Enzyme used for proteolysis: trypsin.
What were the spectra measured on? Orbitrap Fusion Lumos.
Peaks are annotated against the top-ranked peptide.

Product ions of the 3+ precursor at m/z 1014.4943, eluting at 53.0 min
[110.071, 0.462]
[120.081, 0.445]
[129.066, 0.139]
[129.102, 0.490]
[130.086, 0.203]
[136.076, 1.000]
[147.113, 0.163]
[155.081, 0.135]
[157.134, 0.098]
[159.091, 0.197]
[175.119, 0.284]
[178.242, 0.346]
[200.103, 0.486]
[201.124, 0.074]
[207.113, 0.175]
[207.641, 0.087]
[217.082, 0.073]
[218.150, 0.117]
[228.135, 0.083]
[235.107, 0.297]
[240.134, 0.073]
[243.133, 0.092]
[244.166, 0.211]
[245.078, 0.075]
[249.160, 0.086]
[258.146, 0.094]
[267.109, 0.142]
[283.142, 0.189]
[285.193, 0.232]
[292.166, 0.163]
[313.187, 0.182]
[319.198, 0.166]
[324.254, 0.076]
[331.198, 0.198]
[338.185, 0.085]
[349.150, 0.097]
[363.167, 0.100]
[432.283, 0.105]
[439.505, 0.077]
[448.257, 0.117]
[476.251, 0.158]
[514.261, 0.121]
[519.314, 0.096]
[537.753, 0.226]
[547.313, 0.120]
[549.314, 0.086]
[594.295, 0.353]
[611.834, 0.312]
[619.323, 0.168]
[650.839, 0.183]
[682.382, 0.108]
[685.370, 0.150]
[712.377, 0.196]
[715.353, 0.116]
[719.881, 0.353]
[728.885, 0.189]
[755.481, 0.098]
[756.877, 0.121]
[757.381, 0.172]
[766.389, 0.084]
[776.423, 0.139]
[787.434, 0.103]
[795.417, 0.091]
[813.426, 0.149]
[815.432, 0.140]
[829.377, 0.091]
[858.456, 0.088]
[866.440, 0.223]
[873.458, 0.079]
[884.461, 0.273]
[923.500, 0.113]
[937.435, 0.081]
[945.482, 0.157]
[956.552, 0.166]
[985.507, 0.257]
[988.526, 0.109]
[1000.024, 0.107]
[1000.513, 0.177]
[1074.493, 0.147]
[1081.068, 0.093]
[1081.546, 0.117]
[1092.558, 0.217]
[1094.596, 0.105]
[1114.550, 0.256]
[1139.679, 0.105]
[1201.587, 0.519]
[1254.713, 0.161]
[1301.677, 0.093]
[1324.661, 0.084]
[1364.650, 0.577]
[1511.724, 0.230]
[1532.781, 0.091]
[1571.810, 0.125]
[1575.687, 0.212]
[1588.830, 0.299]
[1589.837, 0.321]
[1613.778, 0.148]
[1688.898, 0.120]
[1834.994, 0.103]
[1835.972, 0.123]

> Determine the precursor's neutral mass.
In daltons, 3040.461, from (m/z − 1.00728) × 3.

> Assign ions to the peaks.
175.12 y1 +R, 549.31 y4 +QVF, 712.38 y5 +Y, 813.43 y6 +T, 884.46 y7 +A, 985.51 y8 +T, 1114.55 y9 +E, 1201.59 y10 +S, 1364.65 y11 +Y, 1511.72 y12 +F, 1074.49 b9, 537.75 b9++, 594.30 b10++ +I, 650.84 b11++ +L, 715.35 b12++ +E, 795.42 y6-H2O, 756.88 b13-H2O++, 110.07 imm. H, 120.08 imm. F, 136.08 imm. Y, 757.38 b13-H2O++ isotope

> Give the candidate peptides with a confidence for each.
HKHEANLDEILETFYSETATYQVFR
Probability: 0.99
Alternatives: none